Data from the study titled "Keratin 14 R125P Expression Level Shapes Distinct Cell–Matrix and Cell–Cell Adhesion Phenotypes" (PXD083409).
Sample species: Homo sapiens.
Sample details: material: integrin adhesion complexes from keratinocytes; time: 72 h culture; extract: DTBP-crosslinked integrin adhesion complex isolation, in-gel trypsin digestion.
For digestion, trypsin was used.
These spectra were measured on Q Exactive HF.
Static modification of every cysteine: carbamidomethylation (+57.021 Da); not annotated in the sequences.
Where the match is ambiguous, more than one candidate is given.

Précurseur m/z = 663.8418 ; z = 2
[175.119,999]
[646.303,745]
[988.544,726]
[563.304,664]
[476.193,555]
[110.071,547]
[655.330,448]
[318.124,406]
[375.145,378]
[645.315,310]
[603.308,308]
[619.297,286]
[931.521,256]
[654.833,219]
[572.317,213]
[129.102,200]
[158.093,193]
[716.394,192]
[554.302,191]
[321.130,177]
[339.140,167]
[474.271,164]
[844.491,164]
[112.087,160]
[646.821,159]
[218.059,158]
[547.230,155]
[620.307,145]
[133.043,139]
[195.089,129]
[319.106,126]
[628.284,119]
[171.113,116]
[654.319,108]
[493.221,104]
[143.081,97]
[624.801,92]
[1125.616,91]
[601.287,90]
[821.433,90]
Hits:
- SNHGSKIEGLER [very strong]
Precursor mass error: +0.2 ppm; Matched intensity: 55%; Bonds covered: 8 of 11; Protein match: Laminin subunit alpha-3 (LAMA3, Q16787); Position in protein: 1882-1893; Organism: Homo sapiens; Precursor neutral mass: 1325.669 Da; Termini: one end was not made by the enzyme
Ions assigned: 110.071 is Imm-H; 112.087 is Imm-R-NH3; 158.093 is y1-NH3+; 171.113 is internal GL; 175.119 is y1+; 195.089 is internal HG; 321.130 is b3-H2O+; 339.140 is b3+; 474.271 is y4+; 554.302 is y10-H2O++; 563.304 is y10++; 603.308 is y5+; 654.833 is prec-H2O++; 655.330 is prec-NH3++; 716.394 is y6+; 844.491 is y7+; 931.521 is y8+; 988.544 is y9+